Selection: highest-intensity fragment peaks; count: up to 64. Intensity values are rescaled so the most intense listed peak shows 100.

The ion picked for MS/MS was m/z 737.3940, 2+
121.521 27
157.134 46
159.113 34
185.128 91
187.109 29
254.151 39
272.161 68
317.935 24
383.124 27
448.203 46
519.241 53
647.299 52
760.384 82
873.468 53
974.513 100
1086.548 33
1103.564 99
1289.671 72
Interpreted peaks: 448.203 y4+; 519.241 y5+; 647.299 y6+; 760.384 y7+; 873.468 y8+; 974.513 y9+; 1103.564 y10+; 185.128 b2+; 272.161 b3+; 254.151 b3-H2O+; 157.134 a2+; 159.113 int SV-CO; 187.109 int SV
Top candidate: IASVETLIQAGEDK (secure, 99%)
Modifications: none
Theoretical neutral mass: 1472.7722 Da
Error: +0.8 ppm
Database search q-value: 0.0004
Protein match: Uncharacterized protein (CPZ25_008680, A0A4P9C9P0)
Residues: 22-35
Organism: Eubacterium maltosivorans
Order not fixed by the main ion series: I1-A2, G11-K14

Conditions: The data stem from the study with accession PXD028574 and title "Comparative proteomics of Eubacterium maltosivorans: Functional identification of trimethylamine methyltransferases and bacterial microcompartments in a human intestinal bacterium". Sample from Eubacterium maltosivorans. Cleavage enzyme: trypsin. Precursors were fragmented using HCD; instrument: Orbitrap Exploris 480.